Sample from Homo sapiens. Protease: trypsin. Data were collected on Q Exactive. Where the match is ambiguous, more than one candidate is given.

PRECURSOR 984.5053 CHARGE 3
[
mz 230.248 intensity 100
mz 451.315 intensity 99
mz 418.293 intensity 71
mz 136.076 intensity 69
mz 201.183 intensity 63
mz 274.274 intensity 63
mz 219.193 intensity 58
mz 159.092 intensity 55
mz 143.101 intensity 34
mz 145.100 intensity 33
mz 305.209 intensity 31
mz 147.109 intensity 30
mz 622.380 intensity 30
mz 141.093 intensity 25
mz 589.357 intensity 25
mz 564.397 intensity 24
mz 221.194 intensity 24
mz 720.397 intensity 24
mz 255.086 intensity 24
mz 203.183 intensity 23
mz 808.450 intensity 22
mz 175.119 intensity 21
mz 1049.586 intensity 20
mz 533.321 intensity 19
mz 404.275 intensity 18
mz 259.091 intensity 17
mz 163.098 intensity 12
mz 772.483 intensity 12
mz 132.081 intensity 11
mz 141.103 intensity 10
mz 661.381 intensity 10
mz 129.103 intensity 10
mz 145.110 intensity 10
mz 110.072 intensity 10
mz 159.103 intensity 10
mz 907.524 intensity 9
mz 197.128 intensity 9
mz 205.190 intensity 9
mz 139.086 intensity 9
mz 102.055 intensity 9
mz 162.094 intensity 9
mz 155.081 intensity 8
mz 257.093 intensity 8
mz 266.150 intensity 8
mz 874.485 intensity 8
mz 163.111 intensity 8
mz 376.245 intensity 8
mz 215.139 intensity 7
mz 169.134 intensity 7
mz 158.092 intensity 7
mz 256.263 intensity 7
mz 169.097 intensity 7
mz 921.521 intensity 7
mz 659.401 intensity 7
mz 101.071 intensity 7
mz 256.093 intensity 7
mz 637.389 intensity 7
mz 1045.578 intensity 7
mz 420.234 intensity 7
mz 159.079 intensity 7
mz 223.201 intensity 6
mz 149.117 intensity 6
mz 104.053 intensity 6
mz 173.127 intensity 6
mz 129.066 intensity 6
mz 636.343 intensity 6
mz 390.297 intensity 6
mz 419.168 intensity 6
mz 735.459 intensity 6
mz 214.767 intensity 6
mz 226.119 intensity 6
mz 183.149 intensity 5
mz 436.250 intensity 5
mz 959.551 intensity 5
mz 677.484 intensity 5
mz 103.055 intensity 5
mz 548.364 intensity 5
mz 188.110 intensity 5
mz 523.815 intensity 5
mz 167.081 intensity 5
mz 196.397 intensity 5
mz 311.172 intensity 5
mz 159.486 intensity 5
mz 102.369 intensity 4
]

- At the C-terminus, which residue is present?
  K = lysine.

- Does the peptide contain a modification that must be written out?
  Yes, record an iTRAQ 8-plex tag on the N-terminus and an iTRAQ 8-plex tag on K20.

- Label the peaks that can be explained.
  101.07 imm(Q)
104.05 imm(M)
136.08 imm(Y)
159.09 imm(W)
305.21 tag ion
390.30 a1
418.29 b1
451.32 y1
533.32 b2
622.38 y3
661.38 b3
735.46 y4
808.45 b4
907.52 y6
921.52 b5
1049.59 b6

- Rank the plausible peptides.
  #1 (itraq8)-IDQFLQLADYDWMTGDLGNK(itraq8)	0.99

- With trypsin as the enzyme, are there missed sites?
  None.

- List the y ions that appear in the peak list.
  y1, y3, y4 and y6.

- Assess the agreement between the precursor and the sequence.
  The mass error is -1.9 ppm, as the calculated m/z is 984.5071.